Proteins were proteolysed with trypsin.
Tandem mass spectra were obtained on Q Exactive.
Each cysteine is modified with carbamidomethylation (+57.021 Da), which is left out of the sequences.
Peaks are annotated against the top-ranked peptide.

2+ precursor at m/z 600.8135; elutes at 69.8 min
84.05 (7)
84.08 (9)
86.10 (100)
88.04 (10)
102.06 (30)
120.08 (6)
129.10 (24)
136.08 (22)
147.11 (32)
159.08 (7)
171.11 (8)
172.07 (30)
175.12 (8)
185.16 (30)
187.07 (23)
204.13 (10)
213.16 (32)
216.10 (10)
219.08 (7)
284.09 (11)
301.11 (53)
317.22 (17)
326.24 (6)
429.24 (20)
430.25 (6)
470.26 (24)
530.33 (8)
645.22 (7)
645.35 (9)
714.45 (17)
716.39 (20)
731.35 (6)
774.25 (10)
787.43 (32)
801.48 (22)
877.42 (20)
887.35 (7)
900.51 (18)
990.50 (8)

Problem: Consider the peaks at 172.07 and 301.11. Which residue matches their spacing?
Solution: The gap comes to 129.04. The residue that fits is glutamate (E), residue mass 129.04.

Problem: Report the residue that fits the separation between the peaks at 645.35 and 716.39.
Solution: The two peaks differ by 71.04; this matches alanine (A), residue mass 71.04.

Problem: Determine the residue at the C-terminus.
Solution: Lysine, written K.

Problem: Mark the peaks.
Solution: y1 147.11 | y5 530.33 | y6 645.35 | y7 716.39 | y8 787.43 | y9 900.51 | b2 172.07 | b3 301.11 | y1-H2O 129.10 | b3-NH3 284.09 | int. GE-CO 159.08 | int. IV-CO 185.16 | int. GE 187.07 | int. IV 213.16 | imm E-H2O 84.05 | imm K-NH3 84.08 | imm L/I 86.10 | imm D 88.04 | imm E 102.06

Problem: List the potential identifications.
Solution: NGELAADGNIVK (confidence 0.99)